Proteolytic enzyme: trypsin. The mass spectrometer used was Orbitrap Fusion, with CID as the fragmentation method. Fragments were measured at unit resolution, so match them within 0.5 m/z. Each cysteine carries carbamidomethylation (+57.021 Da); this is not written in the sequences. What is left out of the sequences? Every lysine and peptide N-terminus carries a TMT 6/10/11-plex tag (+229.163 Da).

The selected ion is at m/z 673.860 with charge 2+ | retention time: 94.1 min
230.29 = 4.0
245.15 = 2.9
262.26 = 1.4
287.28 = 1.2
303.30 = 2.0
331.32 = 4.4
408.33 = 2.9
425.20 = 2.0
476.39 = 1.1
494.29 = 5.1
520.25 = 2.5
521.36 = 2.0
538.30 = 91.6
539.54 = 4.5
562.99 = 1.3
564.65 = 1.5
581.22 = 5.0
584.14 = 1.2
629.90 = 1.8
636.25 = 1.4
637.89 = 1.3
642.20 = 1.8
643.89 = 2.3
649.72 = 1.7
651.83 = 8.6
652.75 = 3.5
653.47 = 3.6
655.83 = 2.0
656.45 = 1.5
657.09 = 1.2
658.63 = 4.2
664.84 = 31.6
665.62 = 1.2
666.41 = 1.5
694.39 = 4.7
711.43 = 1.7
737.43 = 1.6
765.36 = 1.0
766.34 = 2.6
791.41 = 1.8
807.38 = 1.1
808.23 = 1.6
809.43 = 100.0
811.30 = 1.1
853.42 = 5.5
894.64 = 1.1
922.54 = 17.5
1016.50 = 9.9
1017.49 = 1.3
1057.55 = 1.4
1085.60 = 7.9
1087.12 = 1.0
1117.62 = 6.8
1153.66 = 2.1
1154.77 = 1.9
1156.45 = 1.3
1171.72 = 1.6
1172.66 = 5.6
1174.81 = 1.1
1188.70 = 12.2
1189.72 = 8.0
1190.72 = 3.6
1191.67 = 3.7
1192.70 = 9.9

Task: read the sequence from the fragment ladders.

The precursor m/z of 673.860 at charge 2+ translates to a neutral mass of 1345.705 Da.

y ladder, read from the C-terminal end, beginning with water plus a proton (19.018):
y 538.30: +519.28 = a gap, not read here
y 653.47: +115.17 = D
y 766.34: +112.87 = L/I
y 853.42: +87.08 = S
y 1016.50: +163.08 = Y
The whole peptide (MH+) lies 330.21 above the last y ion, matching T with the terminal +229.16

b series (read from the N-terminus; start 1.007, a proton):
b1 331.32: +330.31 = T with the terminal +229.16
b2 494.29: +162.97 = Y
b3 581.22: +86.93 = S
b4 694.39: +113.17 = L/I
b5 809.43: +115.04 = D
b6 922.54: +113.11 = L/I
b7 1085.60: +163.06 = Y
b8 1172.66: +87.06 = S
End of the b ladder to MH+ - H2O: 156.04 = R

Match = TYSLDLYSR, mass (calc.) = 1345.708 Da. These steps cannot tell L from I.

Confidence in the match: 0.99
Peak labels:
245.15  y2-NH3
303.30  a1
331.32  b1
408.33  y3-NH3
494.29  b2
520.25  y4-H2O
538.30  y4
581.22  b3
653.47  y5
664.84  precursor-H2O²⁺
694.39  b4
766.34  y6
809.43  b5
853.42  y7
922.54  b6
1016.50  y8
1017.49  y8 isotope
1085.60  b7
1172.66  b8